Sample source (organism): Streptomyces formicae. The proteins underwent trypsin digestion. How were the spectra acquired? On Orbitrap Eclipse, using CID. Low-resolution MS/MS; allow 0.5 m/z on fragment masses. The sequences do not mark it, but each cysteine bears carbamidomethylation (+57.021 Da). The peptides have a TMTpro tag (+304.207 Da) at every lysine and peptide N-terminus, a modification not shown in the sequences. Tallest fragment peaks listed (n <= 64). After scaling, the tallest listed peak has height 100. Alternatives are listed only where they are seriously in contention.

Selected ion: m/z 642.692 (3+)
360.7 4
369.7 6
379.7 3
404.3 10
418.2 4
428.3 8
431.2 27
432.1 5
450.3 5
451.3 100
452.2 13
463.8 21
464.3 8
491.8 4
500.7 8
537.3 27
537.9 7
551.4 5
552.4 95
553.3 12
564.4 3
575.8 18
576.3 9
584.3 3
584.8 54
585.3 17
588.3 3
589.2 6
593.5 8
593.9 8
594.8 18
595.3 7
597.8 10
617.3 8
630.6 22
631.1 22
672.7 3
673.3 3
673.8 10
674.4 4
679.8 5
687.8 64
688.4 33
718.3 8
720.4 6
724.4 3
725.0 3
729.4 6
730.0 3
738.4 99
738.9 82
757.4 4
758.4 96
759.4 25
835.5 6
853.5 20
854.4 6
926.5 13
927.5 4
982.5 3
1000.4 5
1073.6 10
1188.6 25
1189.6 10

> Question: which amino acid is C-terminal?
Lysine, K.

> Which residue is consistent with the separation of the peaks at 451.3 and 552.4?
Here the gap is 101.1, a match for threonine (T) with its residue mass of 101.0.

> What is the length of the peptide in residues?
Number of residues: 12.

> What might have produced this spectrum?
VPDAAPAFDWTK
Match confidence: very strong, 99%

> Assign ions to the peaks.
369.7 = y3 2+, 404.3 = b1, 428.3 = b6 2+, 451.3 = y1, 452.2 = y1 isotope, 463.8 = b7 2+, 500.7 = y5 2+, 537.3 = b8 2+, 552.4 = y2, 553.3 = y2 isotope, 575.8 = y7-H2O 2+, 584.8 = y7 2+, 594.8 = b9 2+, 687.8 = b10 2+, 720.4 = y3-H2O, 729.4 = b11-H2O 2+, 738.4 = y3 or b11 2+, 758.4 = b5, 759.4 = b5 isotope, 835.5 = y4-H2O, 853.5 = y4, 854.4 = y4 isotope, 926.5 = b7, 927.5 = b7 isotope, 982.5 = y5-H2O, 1000.4 = y5, 1073.6 = b8, 1188.6 = b9, 1189.6 = b9 isotope